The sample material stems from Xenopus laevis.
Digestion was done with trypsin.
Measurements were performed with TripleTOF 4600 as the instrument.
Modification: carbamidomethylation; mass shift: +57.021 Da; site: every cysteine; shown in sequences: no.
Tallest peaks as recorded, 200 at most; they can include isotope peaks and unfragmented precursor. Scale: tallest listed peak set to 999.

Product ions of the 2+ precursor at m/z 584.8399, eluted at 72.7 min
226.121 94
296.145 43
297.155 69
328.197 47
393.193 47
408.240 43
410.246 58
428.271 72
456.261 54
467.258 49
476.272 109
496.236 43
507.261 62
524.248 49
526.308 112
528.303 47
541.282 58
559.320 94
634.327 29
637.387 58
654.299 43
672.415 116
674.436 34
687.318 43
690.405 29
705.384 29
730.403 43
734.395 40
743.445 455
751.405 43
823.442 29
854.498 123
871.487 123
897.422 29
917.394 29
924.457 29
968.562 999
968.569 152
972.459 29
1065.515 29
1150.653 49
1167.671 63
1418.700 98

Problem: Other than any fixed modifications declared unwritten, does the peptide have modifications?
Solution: The answer is no.

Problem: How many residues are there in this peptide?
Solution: 11 residues in total.

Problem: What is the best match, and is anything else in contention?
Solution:
1. LSPQALNNIAK, probability 99%

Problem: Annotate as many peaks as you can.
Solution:
y(5) 559.320
y(6) 672.415
y(7) 743.445
y(8) 871.487
y(9) 968.562
y(10) 2+ 528.303
y(6)-NH3 2+ 328.197
y(9)-NH3 2+ 476.272
int. PQ 226.121
int. PQA 297.155
int. PQAL 410.246

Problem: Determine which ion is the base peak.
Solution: That's y(9) at m/z 968.562, in other words the last 9 residues (PQALNNIAK), charge 1+.

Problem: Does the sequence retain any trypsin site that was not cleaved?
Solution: None present.